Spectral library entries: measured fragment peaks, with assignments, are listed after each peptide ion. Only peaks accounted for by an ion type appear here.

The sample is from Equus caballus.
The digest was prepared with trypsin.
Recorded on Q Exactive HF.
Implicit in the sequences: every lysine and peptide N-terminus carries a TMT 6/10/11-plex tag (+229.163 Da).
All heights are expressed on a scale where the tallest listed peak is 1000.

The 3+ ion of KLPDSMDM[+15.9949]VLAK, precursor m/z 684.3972
230.170 <1000> cleaved tag
294.217 <84> b1++
330.233 <71> y4++
350.759 <119> b2++
376.275 <525> y1
447.312 <466> y2
456.799 <609> b4++
500.315 <137> b5++
560.396 <357> y3
565.835 <66> b6++
587.428 <103> b1
623.349 <690> b7++
659.464 <137> y4
663.065 <334> parent-CH4SO+++
696.867 <98> b8++
700.510 <80> b2
742.501 <122> y5-CH4SO
857.529 <76> y6-CH4SO
912.590 <54> b4
1075.601 <69> y8-CH4SO
1245.688 <68> b7
1287.683 <52> y10-CH4SO
Reliability: 99%